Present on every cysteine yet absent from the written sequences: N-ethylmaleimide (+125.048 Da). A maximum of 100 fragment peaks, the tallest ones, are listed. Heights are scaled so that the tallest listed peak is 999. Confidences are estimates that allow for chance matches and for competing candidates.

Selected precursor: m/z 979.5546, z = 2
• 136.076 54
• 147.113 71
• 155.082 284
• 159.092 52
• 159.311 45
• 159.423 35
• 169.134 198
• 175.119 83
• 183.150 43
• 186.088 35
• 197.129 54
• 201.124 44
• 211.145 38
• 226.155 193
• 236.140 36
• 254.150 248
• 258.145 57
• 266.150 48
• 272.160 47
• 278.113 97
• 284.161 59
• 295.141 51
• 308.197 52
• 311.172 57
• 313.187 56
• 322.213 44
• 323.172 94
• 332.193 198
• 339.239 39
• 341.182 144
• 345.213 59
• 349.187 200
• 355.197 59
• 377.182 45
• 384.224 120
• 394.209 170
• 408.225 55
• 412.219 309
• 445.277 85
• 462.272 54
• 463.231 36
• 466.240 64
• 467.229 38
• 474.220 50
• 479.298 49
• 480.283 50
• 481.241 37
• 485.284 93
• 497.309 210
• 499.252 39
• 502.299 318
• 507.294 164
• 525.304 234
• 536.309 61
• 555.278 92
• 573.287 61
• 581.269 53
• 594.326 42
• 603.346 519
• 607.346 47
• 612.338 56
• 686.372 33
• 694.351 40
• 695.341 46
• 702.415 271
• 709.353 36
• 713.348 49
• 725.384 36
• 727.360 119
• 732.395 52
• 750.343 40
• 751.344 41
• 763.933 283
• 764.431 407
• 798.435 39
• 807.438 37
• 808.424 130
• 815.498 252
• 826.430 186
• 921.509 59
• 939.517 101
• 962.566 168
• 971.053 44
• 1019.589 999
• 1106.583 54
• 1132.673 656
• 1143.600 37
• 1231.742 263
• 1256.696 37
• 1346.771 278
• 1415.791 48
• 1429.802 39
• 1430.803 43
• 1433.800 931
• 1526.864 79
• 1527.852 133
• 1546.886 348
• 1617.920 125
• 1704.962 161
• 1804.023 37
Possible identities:
- GPVSAISDVLGFLVTGLGQK (99%)
Elemental formula: C89H148N22O27; Theoretical neutral mass: 1957.0884 Da; Error: +3.2 ppm; Matched intensity: 74%; Backbone bonds with an ion: 17 of 19; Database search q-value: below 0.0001; From protein: Cleavage and polyadenylation specificity factor subunit 1 (Cpsf160, Q9V726); Residues the ladder does not order: G1-P2, G18-Q19
Fragment ions:
| m/z | ion |
|---|---|
| 1019.589 | y10 |
| 1433.800 | y14 |
| 1132.673 | y11 |
| 603.346 | y6 |
| 1546.886 | y15 |
| 502.299 | y5 |
| 412.219 | b5 |
| 155.082 | b2 |
| 1346.771 | y13 |
| 702.415 | y7 |
| 1231.742 | y12 |
| 815.498 | y8 |
| 254.150 | b3 |
| 525.304 | b6 |
| 497.309 | a6 |
| 332.193 | y3 |
| 169.134 | int PV-CO |
| 226.155 | a3 |
| 826.430 | b9 |
| 394.209 | b5-H2O |
| 962.566 | y9 |
| 507.294 | b6-H2O |
| 1704.962 | y17 |
| 341.182 | b4 |
| 808.424 | b9-H2O |
| 1617.920 | y16 |
| 384.224 | a5 |
| 727.360 | b8 |
| 939.517 | b10 |
| 323.172 | b4-H2O |
| 445.277 | y4 |
| 147.113 | y1 |
| 284.161 | int PVS |
| 921.509 | b10-H2O |
| 355.197 | int PVSA |
| 258.145 | y2-NH3 |
| 313.187 | a4 |
| 612.338 | b7 |
| 197.129 | int PV |
| 1415.791 | y14-H2O |
| 266.150 | int PVS-H2O |
| 272.160 | int SAI |
| 201.124 | int IS |
| 594.326 | b7-H2O |
| 798.435 | a9 |
| 1256.696 | b13 |
| 1143.600 | b12 |
| 1804.023 | y18 |
| 709.353 | b8-H2O |
| 236.140 | b3-H2O |
| 186.088 | int GQ |

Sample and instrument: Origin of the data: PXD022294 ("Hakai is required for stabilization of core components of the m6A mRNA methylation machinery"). Taxon: Drosophila melanogaster. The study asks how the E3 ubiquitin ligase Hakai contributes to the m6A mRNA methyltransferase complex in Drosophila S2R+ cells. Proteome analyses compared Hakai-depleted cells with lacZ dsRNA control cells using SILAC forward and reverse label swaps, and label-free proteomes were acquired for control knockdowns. The sample: strain: S2R+; material: cells; genotype: control knockdown (lacZ dsRNA). Proteins were digested with trypsin. The fragmentation method was HCD, and the measurements were made on Q Exactive Plus.